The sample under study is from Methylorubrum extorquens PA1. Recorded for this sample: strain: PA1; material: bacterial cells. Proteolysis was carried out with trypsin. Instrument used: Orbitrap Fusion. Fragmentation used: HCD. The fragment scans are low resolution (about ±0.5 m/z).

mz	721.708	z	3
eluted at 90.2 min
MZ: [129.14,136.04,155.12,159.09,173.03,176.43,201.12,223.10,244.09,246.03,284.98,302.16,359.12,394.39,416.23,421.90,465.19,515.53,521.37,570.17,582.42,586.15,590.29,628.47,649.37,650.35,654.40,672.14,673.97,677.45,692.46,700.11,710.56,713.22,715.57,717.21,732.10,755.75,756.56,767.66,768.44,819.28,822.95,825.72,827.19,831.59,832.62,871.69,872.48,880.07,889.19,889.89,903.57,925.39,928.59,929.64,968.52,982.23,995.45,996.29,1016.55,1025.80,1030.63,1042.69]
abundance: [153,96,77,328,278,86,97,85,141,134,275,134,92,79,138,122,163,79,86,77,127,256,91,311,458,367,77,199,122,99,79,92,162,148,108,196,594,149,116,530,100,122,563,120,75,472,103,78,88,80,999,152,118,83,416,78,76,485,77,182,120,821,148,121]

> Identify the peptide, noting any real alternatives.
ISWDQAYEEIGDKLVQIR (99%)

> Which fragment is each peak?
[(136.04, "Y immonium"), (159.09, "W immonium"), (173.03, "a(2)"), (201.12, "b(2)"), (359.12, "a(3)"), (416.23, "y(3)"), (515.53, "y(4)"), (521.37, "y(9)²⁺"), (586.15, "y(10)²⁺"), (628.47, "y(5)"), (732.10, "y(12)²⁺"), (767.66, "y(13)²⁺"), (831.59, "y(14)²⁺"), (871.69, "y(7)"), (880.07, "y(15)-H2O²⁺"), (889.19, "y(15)²⁺"), (928.59, "y(8)"), (929.64, "y(8) 13C"), (982.23, "y(16)²⁺"), (995.45, "b(17)²⁺"), (1025.80, "y(17)²⁺")]

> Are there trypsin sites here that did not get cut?
Yes, 1: after K13.

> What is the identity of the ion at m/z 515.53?
It is y(4) at m/z 515.53: the last 4 residues (VQIR), charge 1+.

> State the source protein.
Formate dehydrogenase alpha subunit (Tat pathway signal) (fdh3A, A0A1P8QL43), residues 141 to 158.

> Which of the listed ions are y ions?
y3, y4, y5, y7, y8, y9, y10, y12, y13, y14, y15, y16 and y17.